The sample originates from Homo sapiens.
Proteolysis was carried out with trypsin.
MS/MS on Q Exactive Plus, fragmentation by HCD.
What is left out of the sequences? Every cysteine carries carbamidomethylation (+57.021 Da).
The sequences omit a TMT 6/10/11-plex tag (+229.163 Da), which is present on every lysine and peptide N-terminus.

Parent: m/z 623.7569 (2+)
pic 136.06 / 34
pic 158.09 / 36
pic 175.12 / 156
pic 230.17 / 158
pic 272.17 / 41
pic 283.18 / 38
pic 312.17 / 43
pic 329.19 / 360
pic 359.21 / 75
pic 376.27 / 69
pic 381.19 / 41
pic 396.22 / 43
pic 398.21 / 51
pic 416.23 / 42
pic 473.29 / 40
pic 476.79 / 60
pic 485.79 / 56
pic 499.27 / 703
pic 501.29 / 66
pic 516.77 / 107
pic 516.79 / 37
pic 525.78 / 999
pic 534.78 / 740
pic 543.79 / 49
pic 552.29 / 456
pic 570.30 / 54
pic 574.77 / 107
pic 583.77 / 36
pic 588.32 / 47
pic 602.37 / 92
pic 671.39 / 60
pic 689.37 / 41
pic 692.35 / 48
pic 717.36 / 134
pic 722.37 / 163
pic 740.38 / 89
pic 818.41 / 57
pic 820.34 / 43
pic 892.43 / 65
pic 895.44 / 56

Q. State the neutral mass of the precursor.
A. Subtract 1.00728 from the m/z and multiply the result by 2: 1245.499 Da.

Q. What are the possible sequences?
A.
#1 EGT[Phospho]PGS[Phospho]PGR	99%

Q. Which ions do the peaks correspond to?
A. {"499.27": "b3-H3PO4", "552.29": "y6-H3PO4", "329.19": "y3", "230.17": "intact tag", "175.12": "y1", "574.77": "precursor-H3PO4++", "359.21": "b1", "398.21": "y4-H3PO4", "312.17": "y3-NH3", "820.34": "b6-H3PO4", "416.23": "b2", "158.09": "y1-NH3"}